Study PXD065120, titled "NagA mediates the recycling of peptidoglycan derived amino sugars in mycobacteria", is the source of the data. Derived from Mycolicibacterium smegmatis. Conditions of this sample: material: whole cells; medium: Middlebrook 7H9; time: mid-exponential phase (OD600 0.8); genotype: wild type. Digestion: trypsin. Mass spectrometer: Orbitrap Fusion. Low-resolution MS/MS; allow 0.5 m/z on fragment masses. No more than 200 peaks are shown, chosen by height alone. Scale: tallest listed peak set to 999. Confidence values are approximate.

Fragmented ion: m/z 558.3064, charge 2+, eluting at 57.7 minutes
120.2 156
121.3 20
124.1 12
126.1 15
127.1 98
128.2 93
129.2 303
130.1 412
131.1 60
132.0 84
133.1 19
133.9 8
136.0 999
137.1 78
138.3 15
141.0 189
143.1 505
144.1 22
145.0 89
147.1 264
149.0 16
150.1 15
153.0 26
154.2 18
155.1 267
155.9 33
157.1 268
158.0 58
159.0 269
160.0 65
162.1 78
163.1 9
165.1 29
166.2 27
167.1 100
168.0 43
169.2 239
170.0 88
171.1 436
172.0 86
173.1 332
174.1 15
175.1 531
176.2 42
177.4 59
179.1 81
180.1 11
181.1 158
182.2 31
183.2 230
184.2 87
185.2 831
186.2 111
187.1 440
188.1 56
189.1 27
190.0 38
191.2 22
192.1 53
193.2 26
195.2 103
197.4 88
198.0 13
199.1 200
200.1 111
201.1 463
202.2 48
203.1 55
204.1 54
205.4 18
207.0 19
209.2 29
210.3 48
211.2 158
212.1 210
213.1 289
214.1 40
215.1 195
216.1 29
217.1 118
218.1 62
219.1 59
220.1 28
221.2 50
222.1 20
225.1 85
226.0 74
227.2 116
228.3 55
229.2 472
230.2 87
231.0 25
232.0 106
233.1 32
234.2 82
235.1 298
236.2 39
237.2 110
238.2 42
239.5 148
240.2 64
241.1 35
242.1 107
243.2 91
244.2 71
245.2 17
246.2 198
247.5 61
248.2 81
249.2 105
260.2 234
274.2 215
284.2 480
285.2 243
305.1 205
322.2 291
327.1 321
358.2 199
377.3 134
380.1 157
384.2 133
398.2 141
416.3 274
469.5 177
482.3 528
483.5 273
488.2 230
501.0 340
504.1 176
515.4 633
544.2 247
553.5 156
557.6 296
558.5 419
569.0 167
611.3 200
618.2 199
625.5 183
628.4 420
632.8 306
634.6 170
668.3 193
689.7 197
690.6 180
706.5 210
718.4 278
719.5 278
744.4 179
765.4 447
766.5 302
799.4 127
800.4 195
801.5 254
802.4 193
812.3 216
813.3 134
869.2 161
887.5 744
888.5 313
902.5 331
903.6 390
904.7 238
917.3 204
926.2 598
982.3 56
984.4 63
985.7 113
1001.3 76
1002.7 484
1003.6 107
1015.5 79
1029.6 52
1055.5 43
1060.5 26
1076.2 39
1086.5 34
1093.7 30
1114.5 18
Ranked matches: {"IDSGDLGVLAR": "90%"}
Mods: none; Formula: C47H82N14O17; Calculated mass: 1114.5982 Da; Mass error: +0.0 ppm; Backbone bonds with an ion: 7 of 10; Protein: Nicotinate phosphoribosyltransferase (MSMEI_4784, I7G6B0); Position in protein: 253-263; Measured neutral mass: 1114.598 Da; Residues the ladder does not order: G4-D5, G7-L9
Labelled peaks:
m/z 887.5: y9
m/z 515.4: y5
m/z 175.1: y1
m/z 1002.7: y10
m/z 229.2: b2
m/z 201.1: a2
m/z 628.4: y6
m/z 888.5: y9 isotope
m/z 157.1: y1-H2O
m/z 488.2: b5
m/z 246.2: y2
m/z 800.4: y8
m/z 211.2: b2-H2O
m/z 1003.6: y10 isotope
m/z 984.4: y10-H2O